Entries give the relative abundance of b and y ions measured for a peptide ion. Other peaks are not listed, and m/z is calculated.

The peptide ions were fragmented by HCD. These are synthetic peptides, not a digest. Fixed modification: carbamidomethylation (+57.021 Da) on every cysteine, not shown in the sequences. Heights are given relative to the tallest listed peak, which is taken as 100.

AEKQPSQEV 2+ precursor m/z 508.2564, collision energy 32
118.086 53 y1
201.087 66 b2
247.129 16 y2
329.182 18 b3
375.187 10 y3
457.241 84 b4
462.219 10 y4
554.293 9 b5
559.272 100 y5
641.325 21 b6
769.384 27 b7
815.426 86 y7
898.427 12 b8
944.468 8 y8

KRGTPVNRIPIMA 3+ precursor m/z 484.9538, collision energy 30
221.095 13 y2
320.200 1 b6 2+
431.232 1 y4
455.272 8 b8 2+
511.815 18 b9 2+
560.341 4 b10 2+
616.883 100 b11 2+
682.403 20 b12 2+
814.460 2 y7

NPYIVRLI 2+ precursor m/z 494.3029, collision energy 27
132.102 4 y1
212.103 12 b2
245.186 3 y2
372.214 4 b6 2+
375.166 21 b3
388.755 5 y6 2+
401.287 17 y3
428.756 3 b7 2+
437.281 76 y7 2+
488.250 4 b4
500.355 100 y4
613.440 86 y5
743.420 2 b6
776.503 56 y6
856.504 2 b7
873.556 5 y7

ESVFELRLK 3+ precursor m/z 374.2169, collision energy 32
147.113 16 y1
217.082 2 b2
260.197 7 y2
265.195 11 y4 2+
329.716 9 y5 2+
403.250 66 y6 2+
416.298 15 y3
452.784 4 y7 2+
529.382 100 y4
658.425 90 y5
805.493 37 y6

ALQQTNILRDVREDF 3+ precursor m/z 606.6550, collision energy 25
166.086 4 y1
185.128 20 b2
313.187 7 b3
441.246 2 b4
468.730 3 y7 2+
525.272 6 y8 2+
581.814 3 y9 2+
638.836 9 y10 2+
665.325 5 y5
689.360 29 y11 2+
753.389 69 y12 2+
817.418 100 y13 2+
873.960 2 y14 2+

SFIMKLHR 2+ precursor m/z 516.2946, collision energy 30
175.119 66 y1
235.108 61 b2
277.182 4 y4 2+
312.178 15 y2
342.702 12 y5 2+
348.192 25 b3
399.244 44 y6 2+
425.262 30 y3
472.779 14 y7 2+
479.232 4 b4
553.357 58 y4
684.397 100 y5
720.411 3 b6
797.481 51 y6

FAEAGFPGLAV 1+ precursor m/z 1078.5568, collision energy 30
189.123 2 y2
219.113 5 b2
302.207 4 y3
348.155 6 b3
419.193 3 b4
456.282 100 y5
476.214 11 b5
603.350 7 y6
623.282 7 b6
777.357 2 b8
890.441 2 b9
961.478 2 b10

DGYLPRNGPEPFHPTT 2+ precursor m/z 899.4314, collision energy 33
120.066 5 y1
221.113 23 y2
318.166 100 y3
336.119 52 b3
437.214 31 b8 2+
455.225 15 y4
598.788 6 b11 2+
675.333 13 y12 2+
699.346 16 y6
731.875 12 y13 2+
740.852 43 b13 2+
839.902 14 b15 2+
841.918 14 y15 2+
873.421 8 b8
1099.517 78 b10
1196.569 9 b11
1343.638 64 b12
1349.660 9 y12
1480.697 31 b13

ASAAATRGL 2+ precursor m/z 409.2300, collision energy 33
132.102 1 y1
159.076 27 b2
189.123 2 y2
230.114 10 b3
259.158 2 y5 2+
301.151 4 b4
345.224 4 y3
446.272 32 y4
517.309 93 y5
588.346 100 y6
659.383 65 y7
686.358 2 b8
746.416 14 y8

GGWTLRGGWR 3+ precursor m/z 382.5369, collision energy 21
115.050 6 b2
301.130 3 b3
316.175 3 y5 2+
372.717 16 y6 2+
423.241 100 y7 2+
475.241 3 y4
516.280 60 y8 2+
544.791 4 y9 2+

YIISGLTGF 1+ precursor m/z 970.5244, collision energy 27
166.086 6 y1
223.108 4 y2
277.155 58 b2
324.155 42 y3
390.239 22 b3
437.239 8 y4
477.271 13 b4
494.261 11 y5
534.292 100 b5
581.293 31 y6
647.376 37 b6
694.377 24 y7
748.424 24 b7
805.445 9 b8

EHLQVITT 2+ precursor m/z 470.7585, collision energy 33
120.066 59 y1
221.113 76 y2
267.109 63 b2
380.193 56 b3
508.251 77 b4
607.320 100 b5
720.404 30 b6

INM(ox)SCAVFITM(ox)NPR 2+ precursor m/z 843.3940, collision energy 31
175.119 6 y1
228.134 19 b2
272.172 17 y2
375.170 17 b3
386.215 11 y3
462.202 4 b4
533.250 10 y4
622.232 2 b5
634.298 55 y5
693.269 5 b6
747.382 33 y6
786.852 1 y13 2+
792.338 5 b7
894.450 100 y7
939.406 4 b8
993.519 41 y8
1052.490 1 b9
1064.556 32 y9
1224.586 21 y10
1311.618 26 y11
1458.654 2 y12